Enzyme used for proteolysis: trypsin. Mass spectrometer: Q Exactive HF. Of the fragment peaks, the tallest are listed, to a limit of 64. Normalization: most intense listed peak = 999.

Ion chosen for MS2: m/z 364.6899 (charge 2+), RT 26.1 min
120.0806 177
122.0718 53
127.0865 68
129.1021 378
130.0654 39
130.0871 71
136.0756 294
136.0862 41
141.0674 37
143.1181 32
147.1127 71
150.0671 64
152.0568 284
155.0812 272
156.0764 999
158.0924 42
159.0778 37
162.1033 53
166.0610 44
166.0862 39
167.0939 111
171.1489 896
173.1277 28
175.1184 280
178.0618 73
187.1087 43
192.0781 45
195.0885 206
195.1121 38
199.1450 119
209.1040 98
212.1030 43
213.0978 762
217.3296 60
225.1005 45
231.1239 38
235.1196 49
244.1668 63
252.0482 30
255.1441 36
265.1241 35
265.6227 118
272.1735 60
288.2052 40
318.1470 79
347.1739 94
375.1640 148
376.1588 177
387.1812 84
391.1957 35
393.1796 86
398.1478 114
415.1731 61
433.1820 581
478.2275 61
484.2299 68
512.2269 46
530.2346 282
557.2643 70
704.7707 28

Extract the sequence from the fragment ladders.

For precursor m/z 364.6899 and charge 2+: neutral mass 727.365 Da.

y ions read from the C-terminal end; the starting point is water plus a proton (19.018):
y1 156.0764: +137.0586 = H
y2 213.0978: +57.0214 = G
y3 376.1588: +163.0610 = Y
y4 433.1820: +57.0232 = G
y5 530.2346: +97.0526 = P
Final y -> MH+: 198.14 = possibly V + V

Together the steps give [198.14]PGYGH, with each open stretch written as its mass.

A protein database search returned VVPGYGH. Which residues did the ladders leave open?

Gap 198.14 -> VV (198.137)
Total: 727.365 Da calculated, 727.365 Da from the precursor.

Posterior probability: 98%
Peaks accounted for:
| m/z | ion |
|---|---|
| 127.0865 | int PG-CO |
| 136.0756 | Y immonium |
| 155.0812 | int PG |
| 156.0764 | y1 |
| 171.1489 | a2 |
| 195.0885 | y2-H2O |
| 199.1450 | b2 |
| 213.0978 | y2 |
| 265.6227 | y5++ |
| 318.1470 | int PGY |
| 375.1640 | int PGYG |
| 376.1588 | y3 |
| 415.1731 | y4-H2O |
| 433.1820 | y4 |
| 530.2346 | y5 |